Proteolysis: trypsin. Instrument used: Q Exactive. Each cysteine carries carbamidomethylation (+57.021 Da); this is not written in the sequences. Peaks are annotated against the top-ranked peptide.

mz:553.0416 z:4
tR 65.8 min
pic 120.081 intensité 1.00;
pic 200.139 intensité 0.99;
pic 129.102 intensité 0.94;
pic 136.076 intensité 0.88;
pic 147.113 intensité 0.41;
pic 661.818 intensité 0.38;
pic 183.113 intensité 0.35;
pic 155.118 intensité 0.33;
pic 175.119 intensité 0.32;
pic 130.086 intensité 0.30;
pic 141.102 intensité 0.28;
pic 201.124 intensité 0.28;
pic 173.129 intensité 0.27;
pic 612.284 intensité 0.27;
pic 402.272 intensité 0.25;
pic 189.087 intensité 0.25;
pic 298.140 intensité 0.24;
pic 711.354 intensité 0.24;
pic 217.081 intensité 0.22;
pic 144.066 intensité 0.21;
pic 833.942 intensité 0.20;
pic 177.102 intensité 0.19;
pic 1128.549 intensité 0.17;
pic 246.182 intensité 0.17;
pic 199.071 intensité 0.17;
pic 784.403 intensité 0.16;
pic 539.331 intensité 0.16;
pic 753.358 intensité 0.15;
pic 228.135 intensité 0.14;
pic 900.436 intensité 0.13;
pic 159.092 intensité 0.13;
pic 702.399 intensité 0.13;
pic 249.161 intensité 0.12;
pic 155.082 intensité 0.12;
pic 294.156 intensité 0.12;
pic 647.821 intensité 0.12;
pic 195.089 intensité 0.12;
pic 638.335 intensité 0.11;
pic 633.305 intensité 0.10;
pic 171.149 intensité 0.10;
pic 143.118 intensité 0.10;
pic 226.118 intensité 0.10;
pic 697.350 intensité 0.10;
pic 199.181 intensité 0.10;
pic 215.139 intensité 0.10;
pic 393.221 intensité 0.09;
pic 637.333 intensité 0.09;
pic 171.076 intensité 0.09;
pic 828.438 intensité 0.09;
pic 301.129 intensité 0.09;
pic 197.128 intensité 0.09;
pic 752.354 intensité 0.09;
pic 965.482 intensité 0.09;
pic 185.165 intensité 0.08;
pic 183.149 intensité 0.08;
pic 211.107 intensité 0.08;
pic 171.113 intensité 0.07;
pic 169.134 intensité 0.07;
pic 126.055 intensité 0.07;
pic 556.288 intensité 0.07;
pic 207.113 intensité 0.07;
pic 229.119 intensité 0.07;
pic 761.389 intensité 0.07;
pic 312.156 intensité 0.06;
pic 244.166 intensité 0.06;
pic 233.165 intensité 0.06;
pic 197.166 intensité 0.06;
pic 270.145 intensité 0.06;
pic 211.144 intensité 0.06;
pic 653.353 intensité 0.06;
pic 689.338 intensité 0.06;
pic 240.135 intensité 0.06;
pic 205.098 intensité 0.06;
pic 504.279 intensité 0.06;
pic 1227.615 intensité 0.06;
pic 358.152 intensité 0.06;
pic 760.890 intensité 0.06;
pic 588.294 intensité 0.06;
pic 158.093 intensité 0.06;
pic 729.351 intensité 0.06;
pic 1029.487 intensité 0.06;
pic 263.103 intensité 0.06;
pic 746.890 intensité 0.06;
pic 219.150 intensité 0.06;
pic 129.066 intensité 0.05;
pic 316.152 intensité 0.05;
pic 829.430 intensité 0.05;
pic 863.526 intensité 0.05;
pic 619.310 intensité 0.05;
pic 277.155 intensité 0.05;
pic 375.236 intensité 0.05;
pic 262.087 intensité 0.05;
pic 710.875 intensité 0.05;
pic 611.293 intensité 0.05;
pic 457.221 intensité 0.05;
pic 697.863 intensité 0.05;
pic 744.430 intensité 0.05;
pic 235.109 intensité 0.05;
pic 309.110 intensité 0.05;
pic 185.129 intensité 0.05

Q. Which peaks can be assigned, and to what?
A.
120.081: imm F
200.139: a2
129.102: y1-H2O
136.076: imm Y
147.113: y1
130.086: y1-NH3
173.129: y3++
402.272: y4
298.140: int(DTV-H2O)
833.942: y14++
246.182: y2
784.403: y13++
539.331: y5
228.135: b2
702.399: y6
294.156: int(HGV)
211.107: b2-NH3
653.353: y11++
358.152: int(YHG)
316.152: int(DTV)
710.875: y12++
457.221: int(YHGV)

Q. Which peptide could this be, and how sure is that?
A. NIDTVVFDRNGYLYHGVVK
Certainty: near certain, 99%

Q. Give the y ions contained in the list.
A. y1, y2, y3, y4, y5, y6, y11, y12, y13 and y14.

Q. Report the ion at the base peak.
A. The peak at m/z 120.081 belongs to imm F, i.e. the immonium ion of phenylalanine.

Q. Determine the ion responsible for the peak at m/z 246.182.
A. The peak at m/z 246.182 is the ion y2, which here means the last 2 residues (VK), charge 1+.